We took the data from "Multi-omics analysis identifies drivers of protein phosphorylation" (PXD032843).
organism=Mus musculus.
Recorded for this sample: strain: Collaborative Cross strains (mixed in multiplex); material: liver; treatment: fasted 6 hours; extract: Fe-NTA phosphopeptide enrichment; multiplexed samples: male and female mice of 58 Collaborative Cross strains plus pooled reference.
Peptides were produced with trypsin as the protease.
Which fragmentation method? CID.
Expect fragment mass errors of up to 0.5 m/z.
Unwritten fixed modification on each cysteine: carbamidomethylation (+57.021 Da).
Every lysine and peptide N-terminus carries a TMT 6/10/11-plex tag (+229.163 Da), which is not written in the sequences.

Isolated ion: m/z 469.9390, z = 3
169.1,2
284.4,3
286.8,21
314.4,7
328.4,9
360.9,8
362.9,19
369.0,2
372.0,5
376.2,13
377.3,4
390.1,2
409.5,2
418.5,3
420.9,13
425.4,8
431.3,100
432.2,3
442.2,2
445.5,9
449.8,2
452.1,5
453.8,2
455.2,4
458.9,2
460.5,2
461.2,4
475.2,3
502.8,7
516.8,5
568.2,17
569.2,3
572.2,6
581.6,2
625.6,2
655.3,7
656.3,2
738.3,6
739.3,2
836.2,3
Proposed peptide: PGAIST[Phospho]PVK [98%]
Modified residues: phosphorylation on T6
Molecular formula: C55[13C]8H109N12[15N]2O19P
Calculated mass: 1406.7940 Da
Share of listed intensity explained: 36%
Bonds covered: 6 of 8
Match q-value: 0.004
Species: Mus musculus
Neutral mass: 1406.795 Da
Explained peaks:
376.2	y1 +K
475.2	y2 +V
572.2	y3 +P
286.8	y3(2+)
420.9	y5(2+) +ST[Phospho]
455.2	b3 +PGA
568.2	b4 +I
655.3	b5 +S
836.2	b6 +T[Phospho]
516.8	b8(2+) +PV
738.3	b6-H3PO4
328.4	b5(2+) or y4-H3PO4(2+)
569.2	b4 M+1
656.3	b5 M+1
739.3	b6-H3PO4 M+1